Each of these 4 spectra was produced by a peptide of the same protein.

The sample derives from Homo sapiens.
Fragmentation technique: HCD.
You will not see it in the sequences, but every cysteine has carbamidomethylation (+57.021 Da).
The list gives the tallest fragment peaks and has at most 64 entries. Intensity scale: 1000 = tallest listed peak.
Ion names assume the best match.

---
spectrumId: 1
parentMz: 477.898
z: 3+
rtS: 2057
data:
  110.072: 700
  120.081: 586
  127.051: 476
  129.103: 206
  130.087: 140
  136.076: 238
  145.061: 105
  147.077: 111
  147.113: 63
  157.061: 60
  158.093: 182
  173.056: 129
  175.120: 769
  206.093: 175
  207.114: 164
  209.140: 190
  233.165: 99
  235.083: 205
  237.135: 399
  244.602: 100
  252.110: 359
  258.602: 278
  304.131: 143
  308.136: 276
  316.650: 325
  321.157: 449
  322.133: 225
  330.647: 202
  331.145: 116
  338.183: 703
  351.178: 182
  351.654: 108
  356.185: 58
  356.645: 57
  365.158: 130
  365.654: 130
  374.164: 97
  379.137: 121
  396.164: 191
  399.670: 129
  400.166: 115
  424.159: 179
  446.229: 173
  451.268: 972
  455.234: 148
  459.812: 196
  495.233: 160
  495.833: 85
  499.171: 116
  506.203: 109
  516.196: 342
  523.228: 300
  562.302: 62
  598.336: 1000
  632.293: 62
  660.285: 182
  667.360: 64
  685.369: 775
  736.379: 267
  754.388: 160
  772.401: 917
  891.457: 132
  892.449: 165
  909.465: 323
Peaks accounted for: Imm-H 110.072, Imm-F 120.081, Imm-Y 136.076, a2 145.061, y1-NH3 158.093, b2 173.056, y1 175.120, internal-HV-CO 209.140, internal-HV 237.135, internal-NH 252.110, y2-NH3 321.157, b6-NH3++ 322.133, b6++ 330.647, y2 338.183, internal-NHV 351.178, b7-H2O++ 365.158, b7++ 374.164, a4 396.164, b4 424.159, y7-H2O++ 446.229, y3 451.268, y7++ 455.234, a5 495.233, b5-NH3 506.203, b5 523.228, y4 598.336, a6 632.293, b6 660.285, y5-H2O 667.360, y5 685.369, y6-H2O 754.388, y6 772.401, y7-H2O 891.457, y7 909.465
Peptide matches:
1. GDNHVHSSFIYR [99%]

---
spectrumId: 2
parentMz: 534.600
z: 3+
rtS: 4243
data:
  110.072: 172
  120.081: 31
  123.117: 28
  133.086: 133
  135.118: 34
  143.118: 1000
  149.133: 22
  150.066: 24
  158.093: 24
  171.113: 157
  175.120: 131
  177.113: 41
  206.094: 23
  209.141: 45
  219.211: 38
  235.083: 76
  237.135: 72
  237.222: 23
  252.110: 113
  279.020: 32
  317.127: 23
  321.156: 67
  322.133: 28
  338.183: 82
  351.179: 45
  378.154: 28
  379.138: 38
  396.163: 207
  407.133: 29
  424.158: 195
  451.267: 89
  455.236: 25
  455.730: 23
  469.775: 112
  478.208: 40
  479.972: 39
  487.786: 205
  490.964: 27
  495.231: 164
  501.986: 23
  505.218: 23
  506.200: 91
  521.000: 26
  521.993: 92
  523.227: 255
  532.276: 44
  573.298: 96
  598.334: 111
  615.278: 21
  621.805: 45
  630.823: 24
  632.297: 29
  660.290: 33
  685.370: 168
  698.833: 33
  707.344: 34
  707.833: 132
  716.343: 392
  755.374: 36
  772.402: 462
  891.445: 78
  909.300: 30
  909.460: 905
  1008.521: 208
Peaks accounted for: Imm-H 110.072, Imm-F 120.081, a2 143.118, y1-NH3 158.093, b2 171.113, y1 175.120, internal-HV-CO 209.141, internal-HV 237.135, internal-NH 252.110, y2-NH3 321.156, y2 338.183, internal-NHV 351.179, internal-GDNH 424.158, y3 451.267, y7++ 455.236, y9++ 573.298, y4 598.334, y10-NH3++ 621.805, y5 685.370, y12-H2O++ 707.344, y12-NH3++ 707.833, y12++ 716.343, y6-NH3 755.374, y6 772.402, y7-H2O 891.445, y7 909.460, y8 1008.521
Peptide matches:
1. GLGDNHVHSSFIYR [99%]

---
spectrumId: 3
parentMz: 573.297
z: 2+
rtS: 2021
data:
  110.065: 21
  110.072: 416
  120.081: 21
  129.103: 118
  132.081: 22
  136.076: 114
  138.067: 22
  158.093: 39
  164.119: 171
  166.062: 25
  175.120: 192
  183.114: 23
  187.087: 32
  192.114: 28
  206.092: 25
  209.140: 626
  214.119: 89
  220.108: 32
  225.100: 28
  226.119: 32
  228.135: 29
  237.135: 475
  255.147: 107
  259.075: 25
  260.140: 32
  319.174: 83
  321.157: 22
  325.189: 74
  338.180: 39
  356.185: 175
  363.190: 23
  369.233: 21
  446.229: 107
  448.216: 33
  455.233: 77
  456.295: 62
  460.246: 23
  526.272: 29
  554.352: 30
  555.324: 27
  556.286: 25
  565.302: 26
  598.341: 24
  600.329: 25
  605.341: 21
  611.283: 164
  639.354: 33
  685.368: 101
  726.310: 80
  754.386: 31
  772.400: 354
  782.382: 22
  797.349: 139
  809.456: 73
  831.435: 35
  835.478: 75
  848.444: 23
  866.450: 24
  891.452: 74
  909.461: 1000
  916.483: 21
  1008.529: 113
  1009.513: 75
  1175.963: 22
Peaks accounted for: Imm-H 110.072, Imm-F 120.081, Imm-Y 136.076, y1-NH3 158.093, y1 175.120, a2 209.140, internal-HS 225.100, b2 237.135, y2-NH3 321.157, y2 338.180, b3-H2O 356.185, y7-H2O++ 446.229, y7++ 455.233, y4 598.341, y5 685.368, y6-H2O 754.386, y6 772.400, y7-H2O 891.452, y7 909.461, y8 1008.529
Peptide matches:
1. HVHSSFIYR [99%]

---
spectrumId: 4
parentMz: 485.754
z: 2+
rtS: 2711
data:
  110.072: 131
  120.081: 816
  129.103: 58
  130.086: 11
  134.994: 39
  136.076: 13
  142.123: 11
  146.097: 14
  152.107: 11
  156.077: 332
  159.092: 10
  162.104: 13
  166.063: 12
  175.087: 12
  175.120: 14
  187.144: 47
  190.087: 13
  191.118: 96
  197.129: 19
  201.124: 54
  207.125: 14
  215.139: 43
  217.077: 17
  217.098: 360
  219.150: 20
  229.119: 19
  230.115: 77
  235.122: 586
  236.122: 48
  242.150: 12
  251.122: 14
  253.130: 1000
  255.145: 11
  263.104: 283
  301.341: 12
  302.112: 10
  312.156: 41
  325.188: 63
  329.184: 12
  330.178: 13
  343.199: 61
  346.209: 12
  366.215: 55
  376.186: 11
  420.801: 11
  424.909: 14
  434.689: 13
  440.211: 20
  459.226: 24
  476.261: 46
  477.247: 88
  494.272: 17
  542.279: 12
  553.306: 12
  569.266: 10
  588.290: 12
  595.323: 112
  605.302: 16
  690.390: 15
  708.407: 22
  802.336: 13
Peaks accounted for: Imm-H 110.072, Imm-F 120.081, y1 156.077, internal-LT-CO 187.144, internal-LT-H2O 197.129, internal-DL-CO 201.124, internal-LT 215.139, internal-DL 229.119, internal-TQ 230.115, y2-H2O 235.122, internal-QI 242.150, y2 253.130, b2 263.104, internal-LTQ-H2O 325.188, internal-LTQ 343.199, y3 366.215, b3 376.186, b4-H2O 459.226, y4-H2O 476.261, y4 494.272, y5 595.323, y6-H2O 690.390, y6 708.407
Peptide matches:
1. FDLTQIPH [99%]

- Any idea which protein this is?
  Bone morphogenetic protein 5 (BMP5, P22003).

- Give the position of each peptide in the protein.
  GLGDNHVHSSFIYR (28-41), GDNHVHSSFIYR (30-41), HVHSSFIYR (33-41), FDLTQIPH (182-189).

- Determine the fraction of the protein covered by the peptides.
  The sequence coverage is 22 of 454 residues, equal to 5%.